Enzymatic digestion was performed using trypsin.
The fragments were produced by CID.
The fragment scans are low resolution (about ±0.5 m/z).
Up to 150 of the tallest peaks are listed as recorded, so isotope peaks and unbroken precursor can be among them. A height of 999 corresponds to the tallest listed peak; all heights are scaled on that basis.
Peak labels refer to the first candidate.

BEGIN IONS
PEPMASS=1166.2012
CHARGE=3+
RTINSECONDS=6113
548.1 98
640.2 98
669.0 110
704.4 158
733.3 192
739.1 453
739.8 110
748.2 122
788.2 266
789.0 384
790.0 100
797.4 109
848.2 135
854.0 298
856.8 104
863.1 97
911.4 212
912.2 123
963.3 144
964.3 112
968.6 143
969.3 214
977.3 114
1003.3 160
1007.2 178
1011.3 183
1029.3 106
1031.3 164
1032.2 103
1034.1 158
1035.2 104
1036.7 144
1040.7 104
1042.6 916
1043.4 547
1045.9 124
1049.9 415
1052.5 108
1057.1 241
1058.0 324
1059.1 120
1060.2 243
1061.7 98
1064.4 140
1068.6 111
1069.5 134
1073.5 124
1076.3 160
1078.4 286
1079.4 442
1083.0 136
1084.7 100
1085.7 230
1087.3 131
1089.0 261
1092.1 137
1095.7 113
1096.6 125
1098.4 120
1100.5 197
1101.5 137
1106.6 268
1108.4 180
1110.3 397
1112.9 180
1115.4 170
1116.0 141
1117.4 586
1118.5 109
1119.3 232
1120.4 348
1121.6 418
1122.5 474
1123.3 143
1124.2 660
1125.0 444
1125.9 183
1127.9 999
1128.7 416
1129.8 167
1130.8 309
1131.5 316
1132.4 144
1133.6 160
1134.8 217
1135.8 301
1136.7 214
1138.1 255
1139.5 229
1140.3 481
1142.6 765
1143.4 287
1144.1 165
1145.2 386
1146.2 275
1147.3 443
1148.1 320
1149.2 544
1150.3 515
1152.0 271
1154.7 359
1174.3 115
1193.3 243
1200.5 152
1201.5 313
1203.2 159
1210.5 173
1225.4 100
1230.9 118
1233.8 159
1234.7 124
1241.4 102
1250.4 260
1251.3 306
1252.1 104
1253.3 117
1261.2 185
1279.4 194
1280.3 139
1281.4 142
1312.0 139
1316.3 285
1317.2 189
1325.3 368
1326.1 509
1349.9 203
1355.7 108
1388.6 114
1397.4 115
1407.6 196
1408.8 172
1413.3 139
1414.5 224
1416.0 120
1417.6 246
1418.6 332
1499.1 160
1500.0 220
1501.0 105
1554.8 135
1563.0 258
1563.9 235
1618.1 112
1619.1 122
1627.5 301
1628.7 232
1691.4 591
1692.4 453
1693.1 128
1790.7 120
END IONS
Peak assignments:
| m/z | ion |
|---|---|
| 848.2 | y7 |
| 977.3 | y8 +E |
| 1078.4 | y9 +T |
| 1250.4 | y11 +TA |
| 1790.7 | y15 |
| 1003.3 | b8 |
| 1407.6 | b11 +YLQ |
| 704.4 | b11++ |
| 854.0 | b14++ +SVL |
| 911.4 | b15++ +D |
| 1042.6 | b17++ +DF |
| 1124.2 | b18++ +Y |
| 1325.3 | b22++ |
| 1417.6 | b24++ +GQ |
| 1627.5 | b27++ +YQQ |
| 1691.4 | b28++ +Q |
Possible sequences:
  (+57.02)-AEERPTFDYLQSVLDDFYTATEGQYQQQP - toss-up, 40%
  AEERPTFD(+57.02)YLQSVLDDFYTATEGQYQQQP - long shot, 10%
  AE(+57.02)ERPTFDYLQSVLDDFYTATEGQYQQQP - long shot, 5%
  AEE(+57.02)RPTFDYLQSVLDDFYTATEGQYQQQP - long shot, 5%
The fragments leave the site open.
Neutral mass: 3495.582 Da